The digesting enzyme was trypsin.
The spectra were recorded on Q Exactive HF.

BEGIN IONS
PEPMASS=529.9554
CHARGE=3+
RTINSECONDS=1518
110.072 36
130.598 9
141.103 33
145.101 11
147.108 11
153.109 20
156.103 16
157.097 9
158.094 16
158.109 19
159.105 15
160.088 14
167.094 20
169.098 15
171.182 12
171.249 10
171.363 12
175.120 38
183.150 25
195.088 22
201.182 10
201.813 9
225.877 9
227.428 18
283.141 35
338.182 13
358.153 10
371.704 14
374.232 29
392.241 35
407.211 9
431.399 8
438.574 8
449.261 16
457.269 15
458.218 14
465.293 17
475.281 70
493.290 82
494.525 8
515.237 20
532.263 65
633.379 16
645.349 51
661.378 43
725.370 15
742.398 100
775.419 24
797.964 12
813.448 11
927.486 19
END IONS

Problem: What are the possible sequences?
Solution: [iTRAQ8plex]-STPANAPIGHYR
Match probability: 99%

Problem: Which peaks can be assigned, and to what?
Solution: imm H 110.072, internal-PA-CO 141.103, y1-NH3 158.094, internal-GH-CO 167.094, internal-PA 169.098, y1 175.120, internal-GH 195.088, internal-PAN 283.141, y2 338.182, internal-GHY 358.153, y6 2+ 371.704, b1 392.241, y3-NH3 458.218, a2 465.293, b2-H2O 475.281, b2 493.290, y4-NH3 515.237, y4 532.263, y5 645.349, b4 661.378, y6-NH3 725.370, y6 742.398, b5 775.419, y7 813.448, y8 927.486

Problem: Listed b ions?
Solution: b1, b2, b4 and b5.

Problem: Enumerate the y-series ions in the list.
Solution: y1, y2, y4, y5, y6, y7 and y8.

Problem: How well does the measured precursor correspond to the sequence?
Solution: Error -1.8 ppm vs. calculated m/z 529.9563.